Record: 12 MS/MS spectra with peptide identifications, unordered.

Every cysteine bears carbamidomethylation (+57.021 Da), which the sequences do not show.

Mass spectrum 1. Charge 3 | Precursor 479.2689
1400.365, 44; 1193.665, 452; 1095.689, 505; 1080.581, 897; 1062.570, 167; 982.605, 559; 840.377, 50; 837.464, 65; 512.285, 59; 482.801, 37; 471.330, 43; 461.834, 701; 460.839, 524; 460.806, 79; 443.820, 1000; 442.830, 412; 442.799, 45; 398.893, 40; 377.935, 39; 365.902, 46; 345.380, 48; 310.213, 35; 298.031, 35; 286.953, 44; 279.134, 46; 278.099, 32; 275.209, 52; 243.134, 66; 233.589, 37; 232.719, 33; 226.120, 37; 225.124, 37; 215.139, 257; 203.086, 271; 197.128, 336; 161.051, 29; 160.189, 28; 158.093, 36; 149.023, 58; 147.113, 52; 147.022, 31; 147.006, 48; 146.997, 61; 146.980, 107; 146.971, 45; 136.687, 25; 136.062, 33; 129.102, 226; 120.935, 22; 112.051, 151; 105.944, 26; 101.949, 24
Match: EIIGSVAKS(+79.97)PVKK
Conf.: firm, 98%
Other contenders: none close
PTMs: phosphorylation on S9
Precursor mass error: +0.1 ppm
Intensity explained: 42%
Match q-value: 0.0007
Annotation:
mz,ion
129.102,y1-H2O
147.113,y1
215.139,a2
225.124,b2-H2O
243.134,b2
275.209,y2
471.330,y4
512.285,y9++
837.464,y7
982.605,y10-H3PO4
1062.570,y10-H2O
1080.581,y10
1095.689,y11-H3PO4
1193.665,y11

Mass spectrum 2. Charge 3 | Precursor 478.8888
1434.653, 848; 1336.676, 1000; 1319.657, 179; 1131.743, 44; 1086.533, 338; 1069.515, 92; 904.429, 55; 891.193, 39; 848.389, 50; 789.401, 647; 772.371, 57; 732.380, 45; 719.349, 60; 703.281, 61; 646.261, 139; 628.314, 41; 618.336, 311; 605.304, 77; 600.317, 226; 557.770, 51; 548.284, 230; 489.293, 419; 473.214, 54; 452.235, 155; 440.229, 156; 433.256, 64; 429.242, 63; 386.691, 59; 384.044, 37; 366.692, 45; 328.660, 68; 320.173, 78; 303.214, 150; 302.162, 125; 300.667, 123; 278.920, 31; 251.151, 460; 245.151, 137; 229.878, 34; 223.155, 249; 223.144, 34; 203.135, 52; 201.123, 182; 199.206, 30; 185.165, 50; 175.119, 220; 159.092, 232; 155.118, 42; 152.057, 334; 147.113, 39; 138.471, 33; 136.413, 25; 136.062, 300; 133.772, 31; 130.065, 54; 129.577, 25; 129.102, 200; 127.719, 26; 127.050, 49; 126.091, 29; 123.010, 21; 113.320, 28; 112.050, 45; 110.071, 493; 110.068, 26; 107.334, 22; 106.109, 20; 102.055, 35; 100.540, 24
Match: HLS(+79.97)LDGNEWKR
Conf.: firm, 99%
Other contenders: none close
PTMs: phosphorylation on S3
Precursor mass error: -0.5 ppm
Intensity explained: 59%
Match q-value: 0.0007
Annotation:
mz,ion
102.055,E immonium
110.071,H immonium
159.092,W immonium
175.119,y1
223.155,a2
245.151,y3++
251.151,b2
300.667,y4-H2O++
303.214,y2
320.173,b3-H3PO4
366.692,y5++
386.691,y6-NH3++
433.256,b4-H3PO4
473.214,precursor-NH3+++
489.293,y3
548.284,b5-H3PO4
605.304,b6-H3PO4
618.336,y4
646.261,b5
703.281,b6
719.349,b7-H3PO4
732.380,y5
772.371,y6-NH3
789.401,y6
848.389,b8-H3PO4
904.429,y7
1086.533,y9-H3PO4
1434.653,precursor

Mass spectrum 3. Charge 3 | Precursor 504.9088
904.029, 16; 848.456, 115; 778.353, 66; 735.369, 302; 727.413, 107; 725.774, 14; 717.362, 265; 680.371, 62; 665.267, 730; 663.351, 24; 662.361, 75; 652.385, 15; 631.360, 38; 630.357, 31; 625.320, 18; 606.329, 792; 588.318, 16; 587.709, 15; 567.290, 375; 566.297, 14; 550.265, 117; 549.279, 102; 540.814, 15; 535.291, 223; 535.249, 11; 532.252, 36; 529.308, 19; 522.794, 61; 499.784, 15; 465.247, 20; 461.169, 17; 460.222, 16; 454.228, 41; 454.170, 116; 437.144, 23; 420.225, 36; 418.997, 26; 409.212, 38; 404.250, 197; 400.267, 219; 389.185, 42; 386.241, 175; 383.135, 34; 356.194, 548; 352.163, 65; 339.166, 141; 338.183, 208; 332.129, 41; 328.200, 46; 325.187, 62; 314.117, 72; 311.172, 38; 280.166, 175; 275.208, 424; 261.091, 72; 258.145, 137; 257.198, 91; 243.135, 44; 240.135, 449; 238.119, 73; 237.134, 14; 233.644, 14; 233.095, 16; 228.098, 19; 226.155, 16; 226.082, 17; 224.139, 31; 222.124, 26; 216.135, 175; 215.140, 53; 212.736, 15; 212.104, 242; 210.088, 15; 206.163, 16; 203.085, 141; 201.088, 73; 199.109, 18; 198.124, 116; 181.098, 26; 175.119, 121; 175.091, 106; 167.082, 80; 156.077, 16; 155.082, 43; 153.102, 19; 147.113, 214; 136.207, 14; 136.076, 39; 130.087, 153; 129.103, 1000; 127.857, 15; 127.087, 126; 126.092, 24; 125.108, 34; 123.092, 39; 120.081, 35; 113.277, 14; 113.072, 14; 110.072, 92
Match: KSS(+79.97)APNLEAMEKK
Conf.: good, 95%
Other contenders: KS(+79.97)SAPNLEAMEKK - speculative, 5%
The peaks do not settle the modification site.
PTMs: phosphorylation on S3
Precursor mass error: -0.6 ppm
Intensity explained: 74%
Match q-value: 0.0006
Annotation, assuming the first:
mz,ion
129.103,y1-H2O
130.087,y1-NH3
147.113,y1
175.091,internal AM-CO
198.124,b2-H2O
199.109,b2-NH3
201.088,internal EA
203.085,internal AM
212.104,internal PN
215.140,internal LE-CO
216.135,b2
233.095,internal ME-CO
240.135,internal EK-H2O
243.135,internal LE
257.198,y2-H2O
258.145,internal EK
261.091,internal ME
275.208,y2
314.117,internal EAM-H2O
325.187,internal PNL
332.129,internal EAM
356.194,b4-H3PO4
383.135,b3
386.241,y3-H2O
389.185,internal MEK
404.250,y3
437.144,b4-NH3
454.170,b4
454.228,internal PNLE
460.222,internal AMEK
461.169,internal EAME
535.291,y4
567.290,b6-H3PO4
588.318,y5-H2O
606.329,y5
665.267,b6
680.371,b7-H3PO4
717.362,y6-H2O
735.369,y6
778.353,b7
848.456,y7

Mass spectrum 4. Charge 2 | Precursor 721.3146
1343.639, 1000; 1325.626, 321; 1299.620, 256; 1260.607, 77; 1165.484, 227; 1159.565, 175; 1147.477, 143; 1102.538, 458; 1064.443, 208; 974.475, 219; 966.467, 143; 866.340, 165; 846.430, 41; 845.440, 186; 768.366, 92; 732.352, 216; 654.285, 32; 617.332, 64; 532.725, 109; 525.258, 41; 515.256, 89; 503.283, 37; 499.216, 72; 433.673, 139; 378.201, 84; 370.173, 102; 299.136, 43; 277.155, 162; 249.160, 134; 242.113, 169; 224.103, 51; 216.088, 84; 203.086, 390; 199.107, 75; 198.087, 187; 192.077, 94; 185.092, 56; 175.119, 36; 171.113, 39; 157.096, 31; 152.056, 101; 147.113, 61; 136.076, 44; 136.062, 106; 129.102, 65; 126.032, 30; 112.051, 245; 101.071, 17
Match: T(+79.97)TGGAEIDNDLQK
Conf.: good, 95%
Other contenders: none close
PTMs: phosphorylation on T1
Precursor mass error: +0.9 ppm
Intensity explained: 28%
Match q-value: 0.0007
Annotation:
mz,ion
101.071,Q immonium
129.102,y1-H2O
147.113,y1
185.092,b2-H3PO4
242.113,b3-H3PO4
299.136,b4-H3PO4
370.173,b5-H3PO4
499.216,b6-H3PO4
503.283,y4
732.352,y6
845.440,y7
974.475,y8
1102.538,y10
1159.565,y11
1260.607,y12

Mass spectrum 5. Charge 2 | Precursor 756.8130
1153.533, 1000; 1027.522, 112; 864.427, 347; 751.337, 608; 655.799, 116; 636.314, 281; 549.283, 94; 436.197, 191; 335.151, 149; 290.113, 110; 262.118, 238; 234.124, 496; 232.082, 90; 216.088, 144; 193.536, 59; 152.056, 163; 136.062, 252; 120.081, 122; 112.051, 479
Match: NFGS(+79.97)YLDSLTCR
Conf.: firm, 99%
Other contenders: none close
PTMs: phosphorylation on S4
Precursor mass error: -0.1 ppm
Intensity explained: 70%
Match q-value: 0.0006
Annotation:
mz,ion
120.081,F immonium
234.124,a2
262.118,b2
335.151,y2
436.197,y3
549.283,y4
636.314,y5
751.337,y6
864.427,y7
1153.533,y10-H3PO4

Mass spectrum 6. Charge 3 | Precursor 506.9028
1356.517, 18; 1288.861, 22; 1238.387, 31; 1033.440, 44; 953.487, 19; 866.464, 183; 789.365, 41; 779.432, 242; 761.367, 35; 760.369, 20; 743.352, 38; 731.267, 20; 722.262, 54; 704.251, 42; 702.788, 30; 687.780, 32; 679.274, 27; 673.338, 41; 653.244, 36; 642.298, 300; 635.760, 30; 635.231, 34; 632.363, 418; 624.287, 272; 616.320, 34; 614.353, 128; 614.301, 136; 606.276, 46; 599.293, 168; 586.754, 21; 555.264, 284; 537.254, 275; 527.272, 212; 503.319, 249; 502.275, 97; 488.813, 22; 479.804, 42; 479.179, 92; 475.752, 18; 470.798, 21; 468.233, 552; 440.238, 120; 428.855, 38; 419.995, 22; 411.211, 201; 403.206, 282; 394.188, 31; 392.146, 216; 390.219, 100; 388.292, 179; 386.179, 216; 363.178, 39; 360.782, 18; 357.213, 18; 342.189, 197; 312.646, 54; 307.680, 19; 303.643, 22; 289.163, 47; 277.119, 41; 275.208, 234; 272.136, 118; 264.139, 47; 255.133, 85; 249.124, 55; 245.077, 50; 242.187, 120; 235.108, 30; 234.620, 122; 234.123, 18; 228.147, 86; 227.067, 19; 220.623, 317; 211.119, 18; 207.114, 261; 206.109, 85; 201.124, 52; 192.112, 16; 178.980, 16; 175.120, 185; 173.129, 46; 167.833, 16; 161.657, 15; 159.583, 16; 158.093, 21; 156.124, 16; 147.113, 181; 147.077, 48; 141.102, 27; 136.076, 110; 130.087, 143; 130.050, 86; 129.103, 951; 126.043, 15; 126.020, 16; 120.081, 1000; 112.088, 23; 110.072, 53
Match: RANS(+79.97)GSSFEDLKK
Conf.: firm, 99%
Other contenders: none close
PTMs: phosphorylation on S4
Precursor mass error: -0.6 ppm
Intensity explained: 64%
Annotation:
mz,ion
112.088,R-NH3 immonium
120.081,F immonium
129.103,y1-H2O
130.087,y1-NH3
147.113,y1
206.109,b4-H3PO4++
207.114,internal SF-CO
211.119,b2-NH3
227.067,internal ED-H2O
228.147,b2
234.620,b5-H3PO4++
235.108,internal SF
242.187,internal LK
245.077,internal ED
249.124,internal FE-CO
275.208,y2
277.119,internal FE
307.680,y5-H2O++
342.189,b3
357.213,internal DLK
388.292,y3
390.219,y6++
392.146,internal FED
411.211,b4-H3PO4
468.233,b5-H3PO4
479.179,internal SFED
503.319,y4
555.264,b6-H3PO4
614.353,y5-H2O
632.363,y5
635.231,b6-H2O
642.298,b7-H3PO4
653.244,b6
722.262,b7-H2O
779.432,y6
789.365,b8-H3PO4
866.464,y7
1033.440,b10-H3PO4

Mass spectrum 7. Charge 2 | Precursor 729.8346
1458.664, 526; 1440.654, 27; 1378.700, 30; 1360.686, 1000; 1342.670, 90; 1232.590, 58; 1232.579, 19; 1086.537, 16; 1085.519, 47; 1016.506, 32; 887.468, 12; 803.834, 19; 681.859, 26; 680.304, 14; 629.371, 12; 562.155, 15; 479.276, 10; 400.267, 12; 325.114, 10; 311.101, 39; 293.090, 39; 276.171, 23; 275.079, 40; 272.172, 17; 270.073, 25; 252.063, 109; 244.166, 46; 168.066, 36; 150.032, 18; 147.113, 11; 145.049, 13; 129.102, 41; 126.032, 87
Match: KFS(+79.97)EEETQKPR
Conf.: good, 90%
Other contenders: none close
PTMs: phosphorylation on S3
Precursor mass error: -0.4 ppm
Intensity explained: 29%
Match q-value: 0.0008
Annotation:
mz,ion
272.172,y2
276.171,b2
400.267,y3
629.371,y5
887.468,y7
1016.506,y8
1085.519,y9-H3PO4
1232.590,y10-H3PO4
1458.664,precursor

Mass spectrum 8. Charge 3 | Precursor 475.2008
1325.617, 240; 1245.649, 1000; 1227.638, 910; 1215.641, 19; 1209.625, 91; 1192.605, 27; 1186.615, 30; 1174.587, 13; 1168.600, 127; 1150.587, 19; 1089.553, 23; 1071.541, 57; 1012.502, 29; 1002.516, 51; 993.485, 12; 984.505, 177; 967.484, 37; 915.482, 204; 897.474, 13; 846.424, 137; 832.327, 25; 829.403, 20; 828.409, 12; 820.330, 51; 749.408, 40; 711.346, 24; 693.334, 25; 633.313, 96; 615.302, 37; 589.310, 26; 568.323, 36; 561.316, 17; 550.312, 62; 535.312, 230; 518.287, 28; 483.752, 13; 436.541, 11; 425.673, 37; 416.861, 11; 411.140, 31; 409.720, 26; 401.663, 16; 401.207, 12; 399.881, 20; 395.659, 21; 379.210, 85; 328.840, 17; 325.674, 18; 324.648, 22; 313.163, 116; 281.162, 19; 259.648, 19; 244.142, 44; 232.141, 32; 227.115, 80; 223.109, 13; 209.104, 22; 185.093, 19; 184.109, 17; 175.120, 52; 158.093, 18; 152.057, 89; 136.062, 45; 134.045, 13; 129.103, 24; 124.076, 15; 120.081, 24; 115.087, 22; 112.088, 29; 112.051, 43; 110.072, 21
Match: SRS(+79.97)PS(+79.97)VDRFGR
Conf.: firm, 98%
Other contenders: none close
PTMs: phosphorylation on S3 and phosphorylation on S5
Precursor mass error: -0.1 ppm
Intensity explained: 23%
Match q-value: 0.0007
Annotation:
mz,ion
112.088,R-NH3 immonium
120.081,F immonium
158.093,y1-NH3
175.120,y1
227.115,b2-NH3
232.141,y2
244.142,b2
259.648,y4-NH3++
313.163,b3-H3PO4
325.674,y5++
379.210,y3
409.720,y7-H3PO4++
411.140,b3
518.287,y4-NH3
535.312,y4
633.313,y5-NH3
749.408,y6
915.482,y8-H3PO4

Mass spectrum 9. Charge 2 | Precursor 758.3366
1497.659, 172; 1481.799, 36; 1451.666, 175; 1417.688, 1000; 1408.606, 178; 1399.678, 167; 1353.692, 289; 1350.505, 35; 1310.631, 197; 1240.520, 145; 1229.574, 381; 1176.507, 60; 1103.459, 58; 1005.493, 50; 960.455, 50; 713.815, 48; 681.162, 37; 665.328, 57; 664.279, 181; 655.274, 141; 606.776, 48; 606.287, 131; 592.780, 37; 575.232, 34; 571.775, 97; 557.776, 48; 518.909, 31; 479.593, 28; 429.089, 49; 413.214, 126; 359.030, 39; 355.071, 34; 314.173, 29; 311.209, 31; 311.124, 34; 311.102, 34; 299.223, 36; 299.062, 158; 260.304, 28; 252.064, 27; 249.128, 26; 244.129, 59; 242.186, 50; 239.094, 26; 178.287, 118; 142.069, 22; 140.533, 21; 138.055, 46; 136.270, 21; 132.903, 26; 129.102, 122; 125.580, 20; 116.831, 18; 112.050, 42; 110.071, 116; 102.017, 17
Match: KIS(+79.97)M(+15.99)SFNAQHSVA
Conf.: good, 95%
Other contenders: none close
PTMs: phosphorylation on S3 and oxidation on M4
Precursor mass error: -0.2 ppm
Intensity explained: 31%
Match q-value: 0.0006
Annotation:
mz,ion
110.071,H immonium
242.186,b2
311.209,b3-H3PO4
413.214,y4
571.775,b10-H3PO4++
655.274,b11-H2O++
664.279,b11++
713.815,b12++
960.455,y9
1103.459,b9
1176.507,y11-H3PO4
1229.574,b11-H3PO4
1240.520,b10
1408.606,b12-H2O

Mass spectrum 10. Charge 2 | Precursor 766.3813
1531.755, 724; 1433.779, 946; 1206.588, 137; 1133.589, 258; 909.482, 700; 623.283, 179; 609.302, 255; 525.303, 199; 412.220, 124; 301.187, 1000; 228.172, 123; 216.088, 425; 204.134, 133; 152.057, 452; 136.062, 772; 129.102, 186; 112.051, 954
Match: KVS(+79.97)LAFVNYEPGK
Conf.: good, 90%
Other contenders: none close
PTMs: phosphorylation on S3
Precursor mass error: -0.2 ppm
Intensity explained: 34%
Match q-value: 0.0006
Annotation:
mz,ion
129.102,y1-H2O
204.134,y2
228.172,b2
301.187,y3
412.220,y4-H2O
1133.589,b10-H3PO4
1531.755,precursor

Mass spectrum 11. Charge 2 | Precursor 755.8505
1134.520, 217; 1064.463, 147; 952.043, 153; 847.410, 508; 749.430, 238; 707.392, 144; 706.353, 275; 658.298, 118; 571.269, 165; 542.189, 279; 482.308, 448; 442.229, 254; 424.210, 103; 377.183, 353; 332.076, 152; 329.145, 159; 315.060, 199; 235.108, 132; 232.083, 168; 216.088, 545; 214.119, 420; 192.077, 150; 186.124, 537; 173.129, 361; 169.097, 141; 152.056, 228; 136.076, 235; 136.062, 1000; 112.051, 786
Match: NVYATDPTS(+79.97)PPLR
Conf.: good, 85%
Other contenders: NVYATDPT(+79.97)SPPLR - speculative, 5%
The peaks do not settle the modification site.
PTMs: phosphorylation on S9
Precursor mass error: -0.0 ppm
Intensity explained: 36%
Annotation, assuming the first:
mz,ion
136.076,Y immonium
186.124,a2
214.119,b2
377.183,b3
424.210,y7++
482.308,y4
749.430,y7-H3PO4
847.410,y7
1134.520,y10

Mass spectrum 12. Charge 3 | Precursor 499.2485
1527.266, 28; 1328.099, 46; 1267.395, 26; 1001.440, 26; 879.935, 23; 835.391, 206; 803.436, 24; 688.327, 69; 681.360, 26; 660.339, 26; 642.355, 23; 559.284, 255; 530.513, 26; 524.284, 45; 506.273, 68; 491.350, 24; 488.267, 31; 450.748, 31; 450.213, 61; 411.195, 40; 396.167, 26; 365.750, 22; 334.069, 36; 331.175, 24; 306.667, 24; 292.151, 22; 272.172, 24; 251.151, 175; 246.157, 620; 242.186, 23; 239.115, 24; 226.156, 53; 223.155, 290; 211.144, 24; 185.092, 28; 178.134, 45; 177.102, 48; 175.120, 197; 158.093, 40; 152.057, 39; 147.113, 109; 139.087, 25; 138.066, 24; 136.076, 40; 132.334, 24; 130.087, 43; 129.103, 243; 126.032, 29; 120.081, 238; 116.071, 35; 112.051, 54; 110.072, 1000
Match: HIATTHFEPTDAR
Conf.: firm, 99%
Other contenders: none close
PTMs: none
Precursor mass error: +1.4 ppm
Intensity explained: 68%
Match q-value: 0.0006
Annotation:
mz,ion
110.072,H immonium
120.081,F immonium
158.093,y1-NH3
175.120,y1
223.155,a2
239.115,internal TH
246.157,y2
251.151,b2
331.175,b6++
506.273,b5-H2O
524.284,b5
559.284,y5
688.327,y6
835.391,y7

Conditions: Source species: Exaiptasia diaphana. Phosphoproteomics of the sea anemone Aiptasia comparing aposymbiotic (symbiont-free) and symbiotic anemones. Peptides were produced with trypsin as the protease. Note that fragments of known charge are reported as if singly charged.